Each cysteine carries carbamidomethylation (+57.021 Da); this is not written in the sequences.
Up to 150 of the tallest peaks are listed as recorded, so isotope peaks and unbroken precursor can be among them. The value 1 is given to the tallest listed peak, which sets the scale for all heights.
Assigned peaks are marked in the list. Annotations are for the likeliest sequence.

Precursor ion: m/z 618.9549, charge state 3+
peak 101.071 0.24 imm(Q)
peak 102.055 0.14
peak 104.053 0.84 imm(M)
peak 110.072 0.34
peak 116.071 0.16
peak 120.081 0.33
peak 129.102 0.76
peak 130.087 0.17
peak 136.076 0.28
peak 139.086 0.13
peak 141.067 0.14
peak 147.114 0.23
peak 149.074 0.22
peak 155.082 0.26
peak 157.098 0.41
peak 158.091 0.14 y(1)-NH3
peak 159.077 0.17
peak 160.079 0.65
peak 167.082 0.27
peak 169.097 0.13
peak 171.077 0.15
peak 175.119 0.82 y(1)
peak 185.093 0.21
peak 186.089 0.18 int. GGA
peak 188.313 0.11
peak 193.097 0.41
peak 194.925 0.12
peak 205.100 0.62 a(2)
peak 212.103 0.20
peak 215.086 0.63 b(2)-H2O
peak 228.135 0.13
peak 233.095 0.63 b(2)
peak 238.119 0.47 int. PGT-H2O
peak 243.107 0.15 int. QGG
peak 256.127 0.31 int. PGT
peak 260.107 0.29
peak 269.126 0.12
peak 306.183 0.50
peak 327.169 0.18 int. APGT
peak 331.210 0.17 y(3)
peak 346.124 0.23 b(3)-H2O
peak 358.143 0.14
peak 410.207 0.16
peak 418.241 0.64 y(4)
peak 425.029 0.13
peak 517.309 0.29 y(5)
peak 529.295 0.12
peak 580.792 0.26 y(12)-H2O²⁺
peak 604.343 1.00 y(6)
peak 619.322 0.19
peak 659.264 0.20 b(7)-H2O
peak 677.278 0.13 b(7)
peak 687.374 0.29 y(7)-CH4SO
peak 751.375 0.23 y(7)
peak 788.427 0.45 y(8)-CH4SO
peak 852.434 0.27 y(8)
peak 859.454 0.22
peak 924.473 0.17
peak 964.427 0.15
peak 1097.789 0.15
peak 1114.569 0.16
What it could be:
- MTMQGGAPGTATM[Oxidation]SVSGVR | confident
Mods: oxidation on M13
Elemental formula: C73H127N23O27S3
Bonds covered: 9 of 18
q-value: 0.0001
Source protein: Membrane protein (H16_A0993, Q0KCY5)
Observed mass: 1853.843 Da
Order not fixed by the main ion series: M1-T2, M3-A7, P8-A11, G17-V18

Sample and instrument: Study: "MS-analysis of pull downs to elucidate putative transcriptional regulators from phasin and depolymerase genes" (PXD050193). The sample was sourced from Cupriavidus necator H16. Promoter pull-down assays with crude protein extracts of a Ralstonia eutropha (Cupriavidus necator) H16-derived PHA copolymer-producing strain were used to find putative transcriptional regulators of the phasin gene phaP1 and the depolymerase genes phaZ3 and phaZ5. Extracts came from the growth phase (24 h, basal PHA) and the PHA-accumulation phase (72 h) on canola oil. The sample: strain: Re2058/pCB113 (derived from H16); material: promoter pull-down eluate from crude protein extract; medium: mineral salts medium with canola oil and urea; treatment: promoter DNA pull-down. Digestion was done with trypsin. Instrument of acquisition: Q Exactive HF. Charge deconvolution was applied to those fragments whose charge was readable.